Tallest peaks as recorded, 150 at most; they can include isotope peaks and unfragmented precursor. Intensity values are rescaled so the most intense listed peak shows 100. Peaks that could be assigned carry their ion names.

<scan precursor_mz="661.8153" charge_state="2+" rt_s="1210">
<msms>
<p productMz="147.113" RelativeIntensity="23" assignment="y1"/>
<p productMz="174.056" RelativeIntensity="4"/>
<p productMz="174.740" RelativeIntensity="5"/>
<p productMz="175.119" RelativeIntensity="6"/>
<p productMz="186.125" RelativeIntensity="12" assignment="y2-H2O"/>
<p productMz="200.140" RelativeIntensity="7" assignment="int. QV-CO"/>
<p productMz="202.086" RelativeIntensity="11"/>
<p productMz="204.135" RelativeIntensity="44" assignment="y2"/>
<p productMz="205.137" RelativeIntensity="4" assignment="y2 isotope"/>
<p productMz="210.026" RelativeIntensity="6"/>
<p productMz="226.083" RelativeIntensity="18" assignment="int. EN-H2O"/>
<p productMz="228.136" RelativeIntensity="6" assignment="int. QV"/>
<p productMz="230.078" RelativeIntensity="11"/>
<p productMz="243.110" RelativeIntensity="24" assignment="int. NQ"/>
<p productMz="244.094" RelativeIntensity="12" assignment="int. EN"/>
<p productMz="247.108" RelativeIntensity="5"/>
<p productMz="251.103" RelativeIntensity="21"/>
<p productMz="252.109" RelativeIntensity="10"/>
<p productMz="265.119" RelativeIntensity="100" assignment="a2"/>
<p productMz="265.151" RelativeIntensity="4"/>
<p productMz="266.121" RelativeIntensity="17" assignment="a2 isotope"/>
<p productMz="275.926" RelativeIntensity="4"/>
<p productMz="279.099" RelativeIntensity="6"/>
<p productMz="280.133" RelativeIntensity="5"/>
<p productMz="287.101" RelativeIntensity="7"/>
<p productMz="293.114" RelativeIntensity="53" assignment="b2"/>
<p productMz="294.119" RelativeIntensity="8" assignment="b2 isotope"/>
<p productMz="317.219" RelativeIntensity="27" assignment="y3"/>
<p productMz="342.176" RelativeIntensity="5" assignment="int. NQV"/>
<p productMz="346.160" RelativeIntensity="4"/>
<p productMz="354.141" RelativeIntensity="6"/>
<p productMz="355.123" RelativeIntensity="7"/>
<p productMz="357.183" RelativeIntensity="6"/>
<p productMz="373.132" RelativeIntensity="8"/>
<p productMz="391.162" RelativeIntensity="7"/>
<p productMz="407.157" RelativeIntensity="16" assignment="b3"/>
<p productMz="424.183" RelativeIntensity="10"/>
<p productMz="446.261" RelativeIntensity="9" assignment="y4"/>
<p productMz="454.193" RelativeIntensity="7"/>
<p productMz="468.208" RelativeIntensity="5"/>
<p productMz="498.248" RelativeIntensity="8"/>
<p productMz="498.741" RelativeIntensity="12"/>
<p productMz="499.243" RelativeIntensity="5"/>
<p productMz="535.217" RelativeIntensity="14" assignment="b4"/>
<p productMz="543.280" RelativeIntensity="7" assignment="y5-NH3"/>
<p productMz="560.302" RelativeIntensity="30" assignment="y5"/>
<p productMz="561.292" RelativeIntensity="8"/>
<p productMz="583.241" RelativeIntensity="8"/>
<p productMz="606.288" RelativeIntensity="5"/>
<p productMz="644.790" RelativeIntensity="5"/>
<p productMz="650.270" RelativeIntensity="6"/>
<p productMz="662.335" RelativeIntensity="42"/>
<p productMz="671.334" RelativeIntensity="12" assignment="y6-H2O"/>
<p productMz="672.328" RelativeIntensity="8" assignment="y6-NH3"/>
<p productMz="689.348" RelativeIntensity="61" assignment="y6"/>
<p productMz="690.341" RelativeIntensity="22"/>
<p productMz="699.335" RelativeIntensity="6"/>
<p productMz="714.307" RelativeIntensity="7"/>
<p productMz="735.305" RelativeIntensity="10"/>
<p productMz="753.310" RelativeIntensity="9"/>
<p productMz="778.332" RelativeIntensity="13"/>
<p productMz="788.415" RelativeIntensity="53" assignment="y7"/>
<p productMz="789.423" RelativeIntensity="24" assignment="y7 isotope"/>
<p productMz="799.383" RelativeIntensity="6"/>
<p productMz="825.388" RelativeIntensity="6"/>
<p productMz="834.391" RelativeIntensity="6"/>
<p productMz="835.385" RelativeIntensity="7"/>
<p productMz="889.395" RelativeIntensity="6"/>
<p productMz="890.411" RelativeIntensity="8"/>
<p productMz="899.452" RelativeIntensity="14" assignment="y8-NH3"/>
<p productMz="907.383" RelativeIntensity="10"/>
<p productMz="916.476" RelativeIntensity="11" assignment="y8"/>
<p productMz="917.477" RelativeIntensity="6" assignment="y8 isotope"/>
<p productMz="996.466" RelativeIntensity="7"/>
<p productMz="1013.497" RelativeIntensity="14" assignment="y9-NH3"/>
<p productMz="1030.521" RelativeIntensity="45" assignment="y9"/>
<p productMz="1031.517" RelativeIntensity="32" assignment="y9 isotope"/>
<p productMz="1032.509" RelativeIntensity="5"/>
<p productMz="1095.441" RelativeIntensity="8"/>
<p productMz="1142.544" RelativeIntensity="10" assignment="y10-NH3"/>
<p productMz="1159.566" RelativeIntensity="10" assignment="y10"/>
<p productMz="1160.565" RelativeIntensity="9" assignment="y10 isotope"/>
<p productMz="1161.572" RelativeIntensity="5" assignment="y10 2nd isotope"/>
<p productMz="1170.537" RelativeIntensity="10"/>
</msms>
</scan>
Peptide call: YENQVENELGK
Chance of being right: 99%
Other possibilities: nothing close
Mass error: +0.8 ppm
Residues whose order the peaks leave open: none

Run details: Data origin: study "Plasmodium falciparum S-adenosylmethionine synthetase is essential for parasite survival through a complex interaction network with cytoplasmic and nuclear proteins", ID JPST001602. Conditions of this sample: organism: Plasmodium falciparum; strain: NF54; extract: streptavidin pull-down of biotinylated proteins; method: nanoLC-MS/MS Orbitrap Exploris 480 DDA positive mode. enzyme=trypsin. Fragmentation | HCD.